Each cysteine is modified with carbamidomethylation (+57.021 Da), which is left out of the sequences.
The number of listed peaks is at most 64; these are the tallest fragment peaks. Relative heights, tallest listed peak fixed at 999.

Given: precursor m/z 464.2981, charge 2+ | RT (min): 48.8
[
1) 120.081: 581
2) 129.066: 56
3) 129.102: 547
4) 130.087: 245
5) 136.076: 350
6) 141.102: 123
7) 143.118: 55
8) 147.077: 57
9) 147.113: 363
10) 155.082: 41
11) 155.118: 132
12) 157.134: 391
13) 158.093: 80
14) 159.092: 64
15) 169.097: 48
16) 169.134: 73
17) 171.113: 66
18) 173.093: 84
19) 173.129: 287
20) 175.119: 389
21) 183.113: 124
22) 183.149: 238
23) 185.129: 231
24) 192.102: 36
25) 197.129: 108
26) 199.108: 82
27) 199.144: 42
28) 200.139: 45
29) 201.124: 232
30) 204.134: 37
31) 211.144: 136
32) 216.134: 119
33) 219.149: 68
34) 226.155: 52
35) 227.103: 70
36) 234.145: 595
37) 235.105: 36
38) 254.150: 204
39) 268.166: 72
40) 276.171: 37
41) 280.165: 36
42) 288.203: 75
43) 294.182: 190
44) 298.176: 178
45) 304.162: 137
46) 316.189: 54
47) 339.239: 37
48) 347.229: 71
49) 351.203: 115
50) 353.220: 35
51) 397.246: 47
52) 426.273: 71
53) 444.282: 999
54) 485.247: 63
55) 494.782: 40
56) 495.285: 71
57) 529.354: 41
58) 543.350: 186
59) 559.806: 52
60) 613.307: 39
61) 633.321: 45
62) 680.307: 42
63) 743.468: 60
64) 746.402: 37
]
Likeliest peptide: IATVVPISK
Certainty: 0.99
Lower-ranked matches: none in contention
Calculated mass: 926.5801 Da
Error: +1.7 ppm
Share of listed intensity explained: 45%
Bond coverage: 6 of 8
Source protein: Glycine reductase complex selenoprotein GrdB2 (grdB-2, Q73KU8)
Taxon: Treponema denticola
Specificity: one end was not made by the enzyme
Order taken from the database: I1-A2, T3-V4
Fragment assignments: y1-H2O (129.10), y1-NH3 (130.09), y1 (147.11), a2 (157.13), b2 (185.13), y2-H2O (216.13), y2 (234.15), b3-H2O (268.17), internal PIS-H2O (280.17), internal PIS (298.18), y3 (347.23), internal TVVP (397.25), y4-H2O (426.27), y4 (444.28), y5 (543.35), y7 (743.47)

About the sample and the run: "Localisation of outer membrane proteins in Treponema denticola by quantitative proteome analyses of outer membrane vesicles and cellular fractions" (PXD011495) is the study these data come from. Sampled organism(s): Treponema denticola ATCC 35405. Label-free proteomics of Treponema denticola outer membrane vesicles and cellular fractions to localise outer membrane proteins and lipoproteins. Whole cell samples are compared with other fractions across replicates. The sample: strain: ATCC 35405. Proteins were digested with trypsin. Note that the data were acquired on Q Exactive with HCD fragmentation.